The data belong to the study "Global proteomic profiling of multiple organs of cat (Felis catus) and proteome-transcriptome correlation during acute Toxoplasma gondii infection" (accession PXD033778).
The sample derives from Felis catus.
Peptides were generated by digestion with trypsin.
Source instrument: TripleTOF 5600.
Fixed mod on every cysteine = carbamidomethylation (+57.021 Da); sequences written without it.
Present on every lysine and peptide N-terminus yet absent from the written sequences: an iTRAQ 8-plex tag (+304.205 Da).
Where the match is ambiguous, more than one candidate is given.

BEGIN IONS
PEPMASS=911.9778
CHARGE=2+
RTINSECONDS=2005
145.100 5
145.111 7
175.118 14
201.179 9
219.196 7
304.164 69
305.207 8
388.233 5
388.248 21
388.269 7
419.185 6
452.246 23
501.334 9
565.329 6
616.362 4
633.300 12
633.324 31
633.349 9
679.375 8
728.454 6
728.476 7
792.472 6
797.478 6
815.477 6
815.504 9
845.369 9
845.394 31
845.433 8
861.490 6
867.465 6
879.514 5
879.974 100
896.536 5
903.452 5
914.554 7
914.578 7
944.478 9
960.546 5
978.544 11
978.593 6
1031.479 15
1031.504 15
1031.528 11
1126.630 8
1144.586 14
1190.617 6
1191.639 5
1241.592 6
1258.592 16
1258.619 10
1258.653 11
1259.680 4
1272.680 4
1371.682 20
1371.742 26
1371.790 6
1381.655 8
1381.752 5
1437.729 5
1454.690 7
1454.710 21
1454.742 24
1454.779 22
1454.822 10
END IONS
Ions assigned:
  175.118 y1 +R
  304.164 y2 +E
  419.185 y3 +D
  633.324 y5 +TI
  845.394 y7 +PD
  944.478 y8 +V
  1031.504 y9 +S
  1144.586 y10 +L
  1258.619 y11 +N
  452.246 b1 +M(+15.99)
  565.329 b2 +I
  679.375 b3 +N
  792.472 b4 +L
  978.544 b6 +SV
  1190.617 b8 +PD
  1241.592 y11-NH3
  501.334 b2-CH4SO
  728.454 b4-CH4SO
  861.490 b5-H2O
  914.554 b6-CH4SO
  960.546 b6-H2O
  1126.630 b8-CH4SO
  879.974 precursor-CH4SO²⁺
  903.452 precursor-NH3²⁺
Likeliest peptide: M(+15.99)INLSVPDTIDER
Match probability: 99%
Mods: oxidation on M1; Formula: C70[13C]7H131N20[15N]O27S; Theoretical neutral mass: 1821.9449 Da; Precursor error: -2.1 ppm; Share of listed intensity explained: 52%; Order taken from the database: P7-D8, T9-I10